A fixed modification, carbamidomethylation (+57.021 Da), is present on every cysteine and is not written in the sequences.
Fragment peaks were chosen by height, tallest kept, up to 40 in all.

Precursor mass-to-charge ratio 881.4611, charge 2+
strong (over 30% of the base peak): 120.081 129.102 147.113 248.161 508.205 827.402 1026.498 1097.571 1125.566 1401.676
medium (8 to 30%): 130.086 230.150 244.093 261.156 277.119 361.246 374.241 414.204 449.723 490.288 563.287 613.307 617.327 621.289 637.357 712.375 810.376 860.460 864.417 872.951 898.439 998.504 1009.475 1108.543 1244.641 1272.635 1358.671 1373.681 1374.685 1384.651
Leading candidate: (+42.01)-IRGN(+0.98)EVDAQVFELTK
Conf.: probable
Modified residues: acetylation on the N-terminus and deamidation on N4; Molecular formula: C77H124N20O27; Share of listed intensity explained: 85%; Measured neutral mass: 1760.908 Da
Annotated peaks:
- b(9), 1026.498
- b(7), 827.402
- b(10), 1125.566
- b(12), 1401.676
- y(2), 248.161
- imm F, 120.081
- y(1)-H2O, 129.102
- y(1), 147.113
- a(10), 1097.571
- b(8), 898.439
- b(5), 613.307
- b(6), 712.375
- internal FE, 277.119
- y(3), 361.246
- b(12)-NH3, 1384.651
- b(8)++, 449.723
- b(11), 1272.635
- precursor-NH3++, 872.951
- y(1)-NH3, 130.086
- y(5), 637.357
- a(12) iso1, 1374.685
- b(10)++, 563.287
- y(2)-H2O, 230.150
- y(4), 490.288
- b(7)-NH3, 810.376
- a(12), 1373.681
- b(7)++, 414.204
- b(9)-NH3, 1009.475
- b(10)-NH3, 1108.543
- a(11), 1244.641
- a(9), 998.504

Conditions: Organism of origin: Borreliella burgdorferi. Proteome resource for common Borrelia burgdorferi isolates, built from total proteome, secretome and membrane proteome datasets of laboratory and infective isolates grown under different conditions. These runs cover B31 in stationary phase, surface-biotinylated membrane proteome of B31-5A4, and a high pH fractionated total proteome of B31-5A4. Conditions of this sample: run type: fraction series; strain: B31-5A4; extract: total proteome, high pH reversed-phase fractionation; fraction: fraction 13.